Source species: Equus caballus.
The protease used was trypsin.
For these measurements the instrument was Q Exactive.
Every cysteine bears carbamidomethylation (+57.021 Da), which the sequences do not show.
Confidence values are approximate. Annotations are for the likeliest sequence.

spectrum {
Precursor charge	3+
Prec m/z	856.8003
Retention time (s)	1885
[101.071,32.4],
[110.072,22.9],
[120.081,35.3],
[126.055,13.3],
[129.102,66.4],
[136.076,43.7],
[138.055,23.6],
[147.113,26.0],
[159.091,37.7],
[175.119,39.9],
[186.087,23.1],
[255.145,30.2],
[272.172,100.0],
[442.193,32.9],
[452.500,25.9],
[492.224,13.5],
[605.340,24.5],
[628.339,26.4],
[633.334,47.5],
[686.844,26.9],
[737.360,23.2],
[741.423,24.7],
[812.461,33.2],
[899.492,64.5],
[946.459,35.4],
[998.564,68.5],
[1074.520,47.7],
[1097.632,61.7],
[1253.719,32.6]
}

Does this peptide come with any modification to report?
No, none.

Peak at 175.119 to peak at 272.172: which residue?
The distance between the peaks is 97.053, which fits the residue mass of proline (P), 97.053.

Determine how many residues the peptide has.
A total of 23 residues.

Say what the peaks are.
- y1 +R, 175.119
- y2 +P, 272.172
- y5 +NLE, 628.339
- y6 +I, 741.423
- y7 +A, 812.461
- y8 +S, 899.492
- y9 +V, 998.564
- y10 +V, 1097.632
- y12 +GV, 1253.719
- b5, 633.334
- b8 +PSE, 946.459
- b9 +Q, 1074.520
- b12(2+) +IQG, 686.844
- y2-17, 255.145
- a5, 605.340
- internal QG, 186.087
- internal PSEQ, 442.193
- immonium Q, 101.071
- immonium F, 120.081

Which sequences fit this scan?
SERFLPSEQIQGVVVSAINLEPR - 0.99

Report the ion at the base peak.
At m/z 272.172: y2, corresponding to the last 2 residues (PR), charge 1+.